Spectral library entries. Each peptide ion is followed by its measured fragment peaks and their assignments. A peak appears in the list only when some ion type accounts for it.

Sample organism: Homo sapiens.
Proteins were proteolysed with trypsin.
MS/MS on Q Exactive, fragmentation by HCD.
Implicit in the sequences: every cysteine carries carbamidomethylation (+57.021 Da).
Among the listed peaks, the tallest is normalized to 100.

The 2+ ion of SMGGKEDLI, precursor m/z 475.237
84.045 6 immonium E-H2O
84.081 22 immonium K-NH3
86.097 100 immonium L/I
102.055 3 immonium E
104.053 11 immonium M
132.102 34 y1
186.124 5 GK internal
191.085 90 a2
219.080 19 b2
243.146 10 GGK internal
245.186 3 y2
258.145 2 KE internal
276.102 2 b3
358.160 3 EDL internal
372.188 13 GGKE internal
430.191 2 GKED internal
590.255 2 b6
617.357 4 y5
674.371 4 y6
705.287 15 b7
713.384 7 y7-H2O
731.395 39 y7
790.372 2 a8
818.372 7 b8
Assignment confidence: 99%

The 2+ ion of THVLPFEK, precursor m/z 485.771
70.066 38 immonium P
72.081 88 immonium V
74.061 6 a1
84.045 11 immonium E-H2O
84.081 30 immonium K-NH3
86.097 56 immonium L/I
102.055 18 immonium E
110.071 41 immonium H
120.081 24 immonium F
129.102 41 y1-H2O
130.086 24 y1-NH3
147.113 35 y1
209.139 6 HV-CO internal
211.119 13 a2
217.134 6 b4-H2O 2+
221.103 6 b2-H2O
237.135 7 HV internal
239.113 100 b2
245.128 10 PF internal
258.144 20 y2-H2O
276.155 18 y2
338.181 51 b3
374.170 22 PFE internal
423.222 9 y3
435.246 31 y7 2+
451.266 21 b4
502.265 7 y4-H2O
520.276 75 y4
615.352 5 y5-H2O
633.359 28 y5
732.427 37 y6
Assignment confidence: 99%

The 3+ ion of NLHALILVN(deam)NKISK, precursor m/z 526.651
110.072 34 immonium H
129.102 65 y1-H2O
130.086 13 y1-NH3
147.113 18 y1
157.133 6 AL-CO internal
185.128 8 AL internal
187.108 18 VN(deam)-CO internal
200.139 27 a2
209.104 20 HA internal
215.102 9 VN(deam) internal
234.145 18 y2
243.145 6 NK internal
295.187 17 y5 2+
322.186 16 LHA internal
347.182 12 b3-H2O
347.229 13 y3
352.700 8 y6 2+
356.229 8 NKI internal
358.171 15 N(deam)NK internal
365.192 27 b3
402.237 13 y7 2+
435.272 18 LHAL internal
436.228 44 b4
457.241 8 VN(deam)NK internal
471.256 28 N(deam)NKI internal
475.324 10 y4
521.320 11 a5
532.285 10 b5-NH3
549.313 94 b5
552.315 8 b10 2+
589.367 29 y5
634.407 12 a6
645.372 10 b6-NH3
662.398 95 b6
686.384 9 y6-H2O
704.393 100 y6
775.482 32 b7
785.454 8 y7-H2O
803.462 48 y7
916.545 13 y8
Assignment confidence: 98%

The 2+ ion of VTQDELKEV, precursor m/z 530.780
74.061 10 immonium T
84.045 18 immonium E-H2O
84.081 33 immonium K-NH3
86.097 100 immonium L/I
88.040 5 immonium D
101.071 15 immonium Q
102.055 12 immonium E
118.086 12 y1
173.128 27 a2
183.113 9 b2-H2O
201.123 23 b2
229.118 11 y2-H2O
358.163 4 DEL internal
373.136 5 QDE internal
375.224 12 y3
421.715 7 y7-H2O 2+
488.308 5 y4
732.376 9 y6
842.420 4 y7-H2O
843.410 7 y7-NH3
860.433 5 y7
961.487 7 y8
Assignment confidence: 99%